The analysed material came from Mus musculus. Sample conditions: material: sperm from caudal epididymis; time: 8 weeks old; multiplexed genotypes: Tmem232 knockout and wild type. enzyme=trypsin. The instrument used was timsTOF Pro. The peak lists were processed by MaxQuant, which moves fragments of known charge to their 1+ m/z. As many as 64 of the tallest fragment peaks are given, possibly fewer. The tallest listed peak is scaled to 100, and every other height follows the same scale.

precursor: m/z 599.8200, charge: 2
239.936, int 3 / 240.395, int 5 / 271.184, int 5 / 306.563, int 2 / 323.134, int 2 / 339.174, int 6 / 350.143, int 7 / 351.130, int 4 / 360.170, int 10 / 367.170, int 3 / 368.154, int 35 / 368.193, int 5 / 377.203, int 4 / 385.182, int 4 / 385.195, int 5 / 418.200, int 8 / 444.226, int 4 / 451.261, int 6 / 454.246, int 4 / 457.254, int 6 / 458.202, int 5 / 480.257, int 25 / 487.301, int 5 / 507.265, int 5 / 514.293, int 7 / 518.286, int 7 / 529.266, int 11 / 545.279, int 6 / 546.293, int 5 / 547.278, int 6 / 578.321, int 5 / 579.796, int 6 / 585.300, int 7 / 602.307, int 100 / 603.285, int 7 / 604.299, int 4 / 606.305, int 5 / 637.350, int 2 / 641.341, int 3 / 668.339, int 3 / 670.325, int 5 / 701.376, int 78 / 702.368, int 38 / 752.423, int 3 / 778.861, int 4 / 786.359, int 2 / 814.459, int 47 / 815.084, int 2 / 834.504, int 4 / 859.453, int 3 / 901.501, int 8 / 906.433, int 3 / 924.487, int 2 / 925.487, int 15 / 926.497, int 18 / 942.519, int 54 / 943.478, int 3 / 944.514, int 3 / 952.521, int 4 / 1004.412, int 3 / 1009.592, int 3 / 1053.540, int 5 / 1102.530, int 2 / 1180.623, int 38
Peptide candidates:
1. QQQLVGPAMAR | very strong, 99%
PTMs: none
Calculated mass: 1197.6288 Da
Precursor error: -2.8 ppm
Cleavages seen: 4 of 10
Marked peaks:
  360.170 y3-NH3
  367.170 b3-H2O
  368.154 b3-NH3
  385.182 b3
  480.257 b4-H2O
  602.307 y6
  701.376 y7
  814.459 y8
  925.487 y9-NH3
  942.519 y9